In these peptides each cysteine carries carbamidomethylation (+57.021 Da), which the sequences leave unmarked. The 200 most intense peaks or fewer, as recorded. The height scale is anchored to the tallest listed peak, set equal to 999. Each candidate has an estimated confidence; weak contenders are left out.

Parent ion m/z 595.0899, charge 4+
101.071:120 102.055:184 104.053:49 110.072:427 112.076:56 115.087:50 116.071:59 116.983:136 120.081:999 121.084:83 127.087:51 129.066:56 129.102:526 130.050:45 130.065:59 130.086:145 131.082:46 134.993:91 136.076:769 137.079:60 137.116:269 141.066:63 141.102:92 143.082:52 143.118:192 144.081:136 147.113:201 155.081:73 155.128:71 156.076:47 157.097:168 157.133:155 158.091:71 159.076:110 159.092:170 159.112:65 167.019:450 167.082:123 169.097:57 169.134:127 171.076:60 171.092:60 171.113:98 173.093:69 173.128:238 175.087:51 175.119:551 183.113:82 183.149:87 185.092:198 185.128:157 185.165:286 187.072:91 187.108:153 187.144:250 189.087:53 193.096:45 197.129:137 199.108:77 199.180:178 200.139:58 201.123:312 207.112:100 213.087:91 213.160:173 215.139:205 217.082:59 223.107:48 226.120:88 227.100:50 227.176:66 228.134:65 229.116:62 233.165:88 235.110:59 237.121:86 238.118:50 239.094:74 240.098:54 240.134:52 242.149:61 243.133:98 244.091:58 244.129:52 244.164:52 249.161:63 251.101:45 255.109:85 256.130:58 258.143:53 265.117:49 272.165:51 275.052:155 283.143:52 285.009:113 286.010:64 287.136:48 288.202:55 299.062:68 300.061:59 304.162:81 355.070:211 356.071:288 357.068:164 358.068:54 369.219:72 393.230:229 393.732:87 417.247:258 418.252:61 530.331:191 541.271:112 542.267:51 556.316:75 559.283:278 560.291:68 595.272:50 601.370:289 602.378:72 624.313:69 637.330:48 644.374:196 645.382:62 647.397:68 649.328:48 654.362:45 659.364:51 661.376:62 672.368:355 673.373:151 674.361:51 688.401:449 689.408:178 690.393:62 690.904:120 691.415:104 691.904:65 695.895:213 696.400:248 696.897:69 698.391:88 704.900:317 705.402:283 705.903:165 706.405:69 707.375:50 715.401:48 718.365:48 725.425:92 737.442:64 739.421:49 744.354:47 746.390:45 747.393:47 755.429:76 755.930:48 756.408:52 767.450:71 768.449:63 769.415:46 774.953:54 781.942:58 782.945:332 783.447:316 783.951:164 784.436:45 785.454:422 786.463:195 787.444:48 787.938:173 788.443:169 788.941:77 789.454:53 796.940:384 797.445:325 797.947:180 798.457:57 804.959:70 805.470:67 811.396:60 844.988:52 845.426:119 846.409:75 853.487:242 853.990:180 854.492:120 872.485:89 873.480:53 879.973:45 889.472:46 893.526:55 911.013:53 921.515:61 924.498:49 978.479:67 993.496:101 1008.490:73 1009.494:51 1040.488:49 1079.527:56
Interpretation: DRISSLPVSRPISPSPSAILER
Certainty: secure, 99%
Runners-up: nothing close
Mods: none; Molecular formula: C103H177N31O33; Monoisotopic mass: 2376.3125 Da; Matched intensity: 35%; Backbone bonds with an ion: 14 of 21; Source protein: Sickle tail protein homolog (KIAA1217, Q5T5P2); Residues: 349-370; Organism: Homo sapiens; Measured neutral mass: 2376.330 Da; Stretches of unproven order: D1-S5, S9-R10, P11-S13
Annotated peaks: y1 = 175.12; y2 = 304.16; y3 = 417.25; y4 = 530.33; y5 = 601.37; y6 = 688.40; y7 = 785.45; y7(2+) = 393.23; y8 = 872.49; y14(2+) = 755.43; y15(2+) = 804.96; y16(2+) = 853.49; b5 = 559.28; b6 = 672.37; b7 = 769.42; b10(2+) = 556.32; b13(2+) = 704.90; b15(2+) = 796.94; b18(2+) = 924.50; b19(3+) = 654.36; y1-NH3 = 158.09; y2-NH3 = 287.14; y7-H2O = 767.45; b2-NH3 = 255.11; b5-H2O = 541.27; b13-H2O(2+) = 695.90; b15-H2O(2+) = 787.94; b17-H2O(2+) = 879.97; a6 = 644.37; internal PSA-H2O = 238.12; internal PSA = 256.13; immonium E = 102.06; y7(2+) 13C = 393.73; y3 13C = 418.25; b5 13C = 560.29; y5 13C = 602.38; a6 13C = 645.38; b6 13C = 673.37; y6 13C = 689.41; b13-H2O(2+) 13C = 696.40; b13-H2O(2+) 13C2 = 696.90; b13(2+) 13C = 705.40; b13(2+) 13C2 = 705.90; b13(2+) 13C3 = 706.41; y14(2+) 13C = 755.93; y7-H2O 13C = 768.45; y7 13C = 786.46; b15-H2O(2+) 13C = 788.44; b15-H2O(2+) 13C2 = 788.94; b15(2+) 13C = 797.45; b15(2+) 13C2 = 797.95; y16(2+) 13C = 853.99; y16(2+) 13C2 = 854.49

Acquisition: Sample: Homo sapiens. The peptides result from digestion with trypsin. The data were collected using HCD fragmentation.